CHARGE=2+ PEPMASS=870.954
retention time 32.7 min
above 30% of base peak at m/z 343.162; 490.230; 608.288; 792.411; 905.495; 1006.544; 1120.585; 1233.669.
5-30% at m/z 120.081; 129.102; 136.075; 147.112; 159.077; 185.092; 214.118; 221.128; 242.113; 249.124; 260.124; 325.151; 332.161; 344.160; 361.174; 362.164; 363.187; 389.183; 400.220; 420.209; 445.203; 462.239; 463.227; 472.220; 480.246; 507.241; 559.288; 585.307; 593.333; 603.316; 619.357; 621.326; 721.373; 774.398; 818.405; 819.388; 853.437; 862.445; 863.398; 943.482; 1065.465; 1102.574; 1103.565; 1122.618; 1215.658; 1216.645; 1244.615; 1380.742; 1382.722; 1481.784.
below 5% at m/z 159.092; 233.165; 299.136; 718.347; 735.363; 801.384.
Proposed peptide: TGTTFINTIAITSGSEK, probability 99%
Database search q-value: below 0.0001; Species: Cellulophaga lytica; Precursor neutral mass: 1739.893 Da; Residues whose order the peaks leave open: T1-G2, S15-E16
Ion assignments:
  120.08 imm. F
  129.10 y1-H2O
  147.11 y1
  159.08 b2
  221.13 internal TF-CO
  242.11 b3-H2O
  249.12 internal TF
  260.12 b3
  343.16 b4-H2O
  361.17 b4
  363.19 y3
  400.22 internal NTIA
  420.21 y4
  490.23 b5-H2O
  507.24 y5
  593.33 a6
  603.32 b6-H2O
  608.29 y6
  621.33 b6
  718.35 b7-NH3
  721.37 y7
  735.36 b7
  774.40 y8-H2O
  792.41 y8
  818.41 b8-H2O
  819.39 b8-NH3
  862.45 prec-NH3^2+
  905.50 y9
  1006.54 y10
  1102.57 y11-H2O
  1103.57 y11-NH3
  1120.59 y11
  1215.66 y12-H2O
  1233.67 y12
  1380.74 y13
  1481.78 y14

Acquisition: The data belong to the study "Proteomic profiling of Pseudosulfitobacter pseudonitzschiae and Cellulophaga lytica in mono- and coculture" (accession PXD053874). Species listed for the study: Cellulophaga lytica and Pseudosulfitobacter pseudonitzschiae. Sample conditions: material: cells from agar colonies; medium: RMAR agar (1.2% agar). The proteins were cleaved with trypsin. Spectra were recorded on Orbitrap Exploris 480 using HCD fragmentation.